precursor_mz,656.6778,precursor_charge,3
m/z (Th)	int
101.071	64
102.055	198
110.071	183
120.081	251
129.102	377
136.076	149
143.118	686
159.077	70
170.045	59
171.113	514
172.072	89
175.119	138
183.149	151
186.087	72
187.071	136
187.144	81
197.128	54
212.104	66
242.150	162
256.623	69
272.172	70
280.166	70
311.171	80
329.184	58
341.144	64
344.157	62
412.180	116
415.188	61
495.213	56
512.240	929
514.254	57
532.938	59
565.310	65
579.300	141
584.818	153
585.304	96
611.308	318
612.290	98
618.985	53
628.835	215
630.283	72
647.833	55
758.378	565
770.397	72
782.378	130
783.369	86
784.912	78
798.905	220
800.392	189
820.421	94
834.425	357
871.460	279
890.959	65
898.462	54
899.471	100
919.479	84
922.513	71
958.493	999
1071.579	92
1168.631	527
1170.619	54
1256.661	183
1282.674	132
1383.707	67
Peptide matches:
1. AVASANATNPISIFVPCHR | secure, 99%
Formula: C86H138N26O25S
Calculated mass: 1967.0047 Da
Share of listed intensity explained: 66%
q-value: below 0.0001
From protein: Methylated-DNA--protein-cysteine methyltransferase (Amuc_1567, B2ULK1)
Location: 122-140
Organism: Akkermansia muciniphila
Ions assigned: 110.071 imm(H); 120.081 imm(F); 143.118 a2; 159.077 int AS; 171.113 b2; 175.119 y1; 186.087 int AN; 197.128 int VP; 212.104 int NP; 242.150 b3; 256.623 y4^2; 311.171 b4-H2O; 329.184 b4; 344.157 int ASAN; 415.188 y3; 495.213 y4-NH3; 512.240 y4; 584.818 y10^2; 585.304 b7; 611.308 y5; 758.378 y6; 782.378 b9-H2O; 783.369 b9-NH3; 784.912 y14^2; 800.392 b9; 820.421 y15^2; 871.460 y7; 958.493 y8; 1071.579 y9; 1168.631 y10; 1282.674 y11

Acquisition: Organism(s): Akkermansia muciniphila ATCC BAA-835. Proteins were digested with trypsin. Instrument: Orbitrap Exploris 480; fragmentation: HCD.